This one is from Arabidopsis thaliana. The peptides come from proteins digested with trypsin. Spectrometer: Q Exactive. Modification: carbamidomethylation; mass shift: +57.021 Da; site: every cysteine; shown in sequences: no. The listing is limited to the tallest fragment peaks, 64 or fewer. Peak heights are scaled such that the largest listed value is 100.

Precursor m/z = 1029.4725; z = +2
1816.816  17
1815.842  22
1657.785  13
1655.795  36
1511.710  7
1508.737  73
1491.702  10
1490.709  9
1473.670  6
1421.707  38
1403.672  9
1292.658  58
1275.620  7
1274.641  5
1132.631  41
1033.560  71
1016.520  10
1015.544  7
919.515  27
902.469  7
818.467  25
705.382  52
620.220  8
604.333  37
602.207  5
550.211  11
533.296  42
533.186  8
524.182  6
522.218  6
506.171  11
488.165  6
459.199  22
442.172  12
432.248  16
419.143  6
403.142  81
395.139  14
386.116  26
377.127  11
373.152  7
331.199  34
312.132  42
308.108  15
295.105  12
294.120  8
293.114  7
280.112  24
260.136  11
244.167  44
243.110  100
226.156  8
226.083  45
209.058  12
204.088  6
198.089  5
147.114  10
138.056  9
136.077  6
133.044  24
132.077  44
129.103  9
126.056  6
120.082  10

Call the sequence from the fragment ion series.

In neutral form, the 2+ precursor at m/z 1029.4725 has a mass of 2056.930 Da.

y series, read from the C-terminus, starting from water plus a proton (19.018):
y1 147.114: +128.096 = K
y2 244.167: +97.053 = P
y3 331.199: +87.032 = S
y4 432.248: +101.049 = T
y5 533.296: +101.048 = T
y6 604.333: +71.037 = A
y7 705.382: +101.049 = T
y8 818.467: +113.085 = L/I
y9 919.515: +101.048 = T
y10 1033.560: +114.045 = N
y11 1132.631: +99.071 = V
y12 1292.658: +160.027 = C(+57.02)
y13 1421.707: +129.049 = E
y14 1508.737: +87.030 = S
y15 1655.795: +147.058 = F
y16 1815.842: +160.047 = C(+57.02)
MH+ minus the last y ion: 242.10 = a gap, perhaps N + Q

Start at 1.007 (a proton) and follow the b series from the N-terminus:
b2 243.110: +242.103 = a gap, perhaps N + Q
b3 403.142: +160.032 = C(+57.02)
b4 550.211: +147.069 = F

Combined: {242.103}CFSECVNTLTATTSPK. These steps give only the mass of each gap. L = Leu or Ile.

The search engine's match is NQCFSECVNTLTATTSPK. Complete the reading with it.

242.103 Da is NQ, whose residues add up to 242.102.
Peptide mass: 2056.919 Da (calculated).

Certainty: almost certain
Peak assignments: b2 (243.11), b3 (403.14), y14 (1508.74), y10 (1033.56), y12 (1292.66), y7 (705.38), b2-NH3 (226.08), y2 (244.17), y5 (533.30), y11 (1132.63), y13 (1421.71), y6 (604.33), y15 (1655.80), y3 (331.20), y9 (919.52), b3-NH3 (386.12), y8 (818.47), imm. C(cam) (133.04), internal CF-CO (280.11), y16 (1815.84), y4 (432.25), internal CF (308.11), internal CFS (395.14), internal CFS-H2O (377.13), b4 (550.21), imm. F (120.08), y14-NH3 (1491.70), y1 (147.11), y1-H2O (129.10), y2-H2O (226.16), b5-NH3 (620.22), b4-NH3 (533.19), y10-H2O (1015.54), internal CFSE (524.18), a4 (522.22), y12-H2O (1274.64)